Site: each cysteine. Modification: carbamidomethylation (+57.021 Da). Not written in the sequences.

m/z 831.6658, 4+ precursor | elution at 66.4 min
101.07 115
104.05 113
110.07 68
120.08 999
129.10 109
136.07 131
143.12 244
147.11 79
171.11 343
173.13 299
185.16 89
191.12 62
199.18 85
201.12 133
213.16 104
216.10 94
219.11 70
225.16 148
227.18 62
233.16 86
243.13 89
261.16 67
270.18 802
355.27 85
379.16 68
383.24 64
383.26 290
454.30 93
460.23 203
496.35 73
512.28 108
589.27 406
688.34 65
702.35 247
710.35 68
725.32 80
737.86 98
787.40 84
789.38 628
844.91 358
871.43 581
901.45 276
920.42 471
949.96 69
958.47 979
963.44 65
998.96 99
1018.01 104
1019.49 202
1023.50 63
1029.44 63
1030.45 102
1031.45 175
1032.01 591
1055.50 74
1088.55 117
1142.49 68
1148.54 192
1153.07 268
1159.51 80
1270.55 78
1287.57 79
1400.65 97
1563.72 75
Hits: {"GRFPLYNLGFGHDVDLNFLEVMSLENNGR": "90%"}
Mods: none | Formula: C149H223N41O44S | Theoretical neutral mass: 3322.6193 Da | Matched intensity: 64% | Bonds covered: 13 of 28 | Observed mass: 3322.634 Da
Assignments: {"imm M": 104.05, "imm H": 110.07, "imm F": 120.08, "imm Y": 136.07, "LG-CO internal": 143.12, "LG internal": 171.11, "SL-CO internal": 173.13, "SL internal": 201.12, "FL-CO internal": 233.16, "LE internal": 243.13, "FL internal": 261.16, "y4": 460.23, "y5": 589.27, "b18(3+)": 688.34, "y6": 702.35, "b13(2+)": 737.86, "b14(2+)": 787.40, "y7": 789.38, "b15(2+)": 844.91, "b16(2+)": 901.45, "y8": 920.42, "b17-NH3(2+)": 949.96, "b17(2+)": 958.47, "y9": 1019.49, "b18-NH3(2+)": 1023.50, "b18(2+)": 1032.01, "b19(2+)": 1088.55, "y10": 1148.54, "b20(2+)": 1153.07}

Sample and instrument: The protein sample was treated with trypsin for digestion. The instrument in this experiment was Q Exactive HF-X.